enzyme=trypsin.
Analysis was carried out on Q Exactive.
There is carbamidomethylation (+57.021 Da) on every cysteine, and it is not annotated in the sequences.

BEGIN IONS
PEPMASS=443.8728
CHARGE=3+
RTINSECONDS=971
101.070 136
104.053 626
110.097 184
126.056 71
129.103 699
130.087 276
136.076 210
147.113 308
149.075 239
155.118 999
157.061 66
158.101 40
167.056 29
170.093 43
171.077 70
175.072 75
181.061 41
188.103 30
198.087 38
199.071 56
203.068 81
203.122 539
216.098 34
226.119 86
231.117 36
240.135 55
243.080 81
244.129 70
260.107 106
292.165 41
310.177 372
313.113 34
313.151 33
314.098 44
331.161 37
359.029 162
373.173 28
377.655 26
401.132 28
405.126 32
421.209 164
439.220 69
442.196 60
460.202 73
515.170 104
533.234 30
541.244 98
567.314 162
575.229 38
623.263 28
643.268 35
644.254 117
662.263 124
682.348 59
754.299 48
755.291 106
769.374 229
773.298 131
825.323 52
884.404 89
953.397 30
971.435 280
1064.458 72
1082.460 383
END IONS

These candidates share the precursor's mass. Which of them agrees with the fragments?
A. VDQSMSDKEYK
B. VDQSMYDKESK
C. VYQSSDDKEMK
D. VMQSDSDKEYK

VMQSDSDKEYK, labeled D.

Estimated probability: 0.99
Peak labels:
- 129.103: y1-18
- 104.053: imm M
- 203.122: a2
- 1082.460: y9-17
- 310.177: y2
- 147.113: y1
- 971.435: y8
- 130.087: y1-17
- 769.374: y6
- 136.076: imm Y
- 421.209: y3-18
- 567.314: y4
- 101.070: imm Q
- 260.107: MQ internal
- 541.244: y9-18^2
- 884.404: y7
- 203.068: SD internal
- 175.072: SD-28 internal
- 460.202: SDKE internal
- 244.129: DK internal
- 439.220: y3
- 682.348: y5
- 292.165: y2-18
- 198.087: QS-18 internal
- 331.161: SDK internal
- 231.117: b2
- 216.098: QS internal
- 313.151: SDK-18 internal
- 405.126: SDSD internal
- 188.103: QS-28 internal
- 373.173: DKE internal